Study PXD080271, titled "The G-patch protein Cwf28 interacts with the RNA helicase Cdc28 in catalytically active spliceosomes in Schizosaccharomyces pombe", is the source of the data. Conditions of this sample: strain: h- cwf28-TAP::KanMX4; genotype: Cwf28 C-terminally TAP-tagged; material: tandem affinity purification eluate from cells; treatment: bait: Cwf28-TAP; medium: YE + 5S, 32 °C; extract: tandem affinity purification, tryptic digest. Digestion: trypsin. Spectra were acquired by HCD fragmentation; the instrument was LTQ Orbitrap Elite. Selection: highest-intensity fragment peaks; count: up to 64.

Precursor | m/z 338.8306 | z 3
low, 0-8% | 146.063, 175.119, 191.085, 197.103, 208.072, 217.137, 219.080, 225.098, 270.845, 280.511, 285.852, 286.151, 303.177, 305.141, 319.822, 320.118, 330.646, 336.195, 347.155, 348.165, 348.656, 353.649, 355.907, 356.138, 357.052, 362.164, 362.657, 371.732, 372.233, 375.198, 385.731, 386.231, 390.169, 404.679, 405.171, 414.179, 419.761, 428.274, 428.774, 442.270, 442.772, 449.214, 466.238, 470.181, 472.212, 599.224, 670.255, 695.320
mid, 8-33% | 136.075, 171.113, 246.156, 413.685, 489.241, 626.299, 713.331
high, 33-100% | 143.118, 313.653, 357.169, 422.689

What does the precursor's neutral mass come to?
M = (m/z − 1.00728) × 3 = 1013.470 Da.

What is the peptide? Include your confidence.
GIMSHNEAR - very strong, 99%

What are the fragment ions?
y7²⁺ (422.689), a2 (143.118), y5²⁺ (313.653), y6²⁺ (357.169), y4 (489.241), y6 (713.331), b2 (171.113), y5 (626.299), y7-H2O²⁺ (413.685), y2 (246.156), y1 (175.119), y3 (375.198), internal SH (225.098), y7-NH3²⁺ (414.179), internal MS-CO (191.085), y6-H2O²⁺ (348.165), internal MSH (356.138), internal MS (219.080), y6-NH3²⁺ (348.656), y6-H2O (695.320), y8³⁺ (319.822), y5-NH3²⁺ (305.141), internal SH-CO (197.103), y4-NH3 (472.212), internal MSHN (470.181)